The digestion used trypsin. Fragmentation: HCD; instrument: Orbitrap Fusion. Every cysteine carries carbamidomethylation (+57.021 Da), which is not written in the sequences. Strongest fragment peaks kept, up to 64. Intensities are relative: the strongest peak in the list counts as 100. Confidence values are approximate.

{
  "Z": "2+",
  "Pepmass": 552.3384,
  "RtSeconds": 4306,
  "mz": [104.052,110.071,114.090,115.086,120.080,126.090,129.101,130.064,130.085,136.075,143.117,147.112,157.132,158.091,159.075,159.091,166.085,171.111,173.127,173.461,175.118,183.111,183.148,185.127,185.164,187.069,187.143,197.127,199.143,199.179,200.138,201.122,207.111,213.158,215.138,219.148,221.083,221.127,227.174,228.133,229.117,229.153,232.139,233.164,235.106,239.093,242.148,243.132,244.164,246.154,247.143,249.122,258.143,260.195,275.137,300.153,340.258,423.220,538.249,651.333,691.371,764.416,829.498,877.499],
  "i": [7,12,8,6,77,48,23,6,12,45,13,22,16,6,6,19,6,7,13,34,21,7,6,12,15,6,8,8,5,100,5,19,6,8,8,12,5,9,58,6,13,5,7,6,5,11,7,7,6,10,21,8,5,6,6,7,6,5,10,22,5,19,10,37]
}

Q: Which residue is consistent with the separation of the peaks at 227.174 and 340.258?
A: The residue mass of leucine or isoleucine (L/I) is 113.084, which matches the gap of 113.084.

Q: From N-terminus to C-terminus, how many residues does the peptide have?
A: Residues: 9.

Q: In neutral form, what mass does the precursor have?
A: 1102.662 Da; that is (m/z − 1.00728) times 2.

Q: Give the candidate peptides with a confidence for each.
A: LILLLDFEK - 99%

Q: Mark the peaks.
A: 147.11 = y1, 423.22 = y3, 538.25 = y4, 651.33 = y5, 764.42 = y6, 877.50 = y7, 227.17 = b2, 340.26 = b3, 129.10 = y1-H2O, 130.09 = y1-NH3, 258.14 = y2-H2O, 199.18 = a2, 120.08 = imm(F)

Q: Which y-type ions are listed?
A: y1, y3, y4, y5, y6 and y7.

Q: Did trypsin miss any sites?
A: None were missed.

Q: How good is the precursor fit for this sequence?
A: Theoretical m/z 552.3392; mass error -1.4 ppm.

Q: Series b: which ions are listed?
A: b2 and b3.